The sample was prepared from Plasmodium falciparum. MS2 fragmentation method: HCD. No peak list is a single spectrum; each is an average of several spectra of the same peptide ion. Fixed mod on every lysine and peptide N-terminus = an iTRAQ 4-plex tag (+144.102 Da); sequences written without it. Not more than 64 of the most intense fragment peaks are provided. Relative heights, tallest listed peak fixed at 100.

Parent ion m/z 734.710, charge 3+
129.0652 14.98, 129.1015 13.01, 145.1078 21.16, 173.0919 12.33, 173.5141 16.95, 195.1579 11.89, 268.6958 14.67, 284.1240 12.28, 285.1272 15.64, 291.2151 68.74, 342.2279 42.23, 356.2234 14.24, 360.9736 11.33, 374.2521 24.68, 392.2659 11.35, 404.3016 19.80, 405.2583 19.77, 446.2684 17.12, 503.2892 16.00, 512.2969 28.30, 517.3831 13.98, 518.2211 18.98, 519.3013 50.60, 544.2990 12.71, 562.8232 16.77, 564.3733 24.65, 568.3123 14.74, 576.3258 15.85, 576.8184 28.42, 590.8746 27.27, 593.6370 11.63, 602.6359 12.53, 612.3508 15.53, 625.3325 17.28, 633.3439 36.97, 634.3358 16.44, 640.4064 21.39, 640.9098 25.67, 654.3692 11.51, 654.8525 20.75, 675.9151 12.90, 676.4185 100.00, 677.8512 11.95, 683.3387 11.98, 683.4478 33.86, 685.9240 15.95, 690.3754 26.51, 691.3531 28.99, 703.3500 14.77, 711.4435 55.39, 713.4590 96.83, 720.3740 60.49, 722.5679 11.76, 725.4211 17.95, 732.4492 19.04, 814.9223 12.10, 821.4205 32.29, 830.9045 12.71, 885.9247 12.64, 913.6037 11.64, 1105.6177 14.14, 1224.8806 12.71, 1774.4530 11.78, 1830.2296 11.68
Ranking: {"KFFPTNENDTSNNNK": 0.99}
Mods: only the fixed ones
Monoisotopic mass: 2201.1078 Da
Explained intensity: 39%
Cleavages seen: 10 of 14
Assigned peaks: tag ion (145.1078); y1 (291.2151); b3^2 (356.2234); y2 (405.2583); b5-H2O^2 (446.2684); b6-H2O^2 (503.2892); b6^2 (512.2969); y3 (519.3013); b2 (564.3733); b7^2 (576.8184); b8-NH3^2 (625.3325); y4 (633.3439); a3 (683.4478); b9^2 (691.3531); y5-NH3 (703.3500); b3 (711.4435); y5 (720.3740); y6 (821.4205)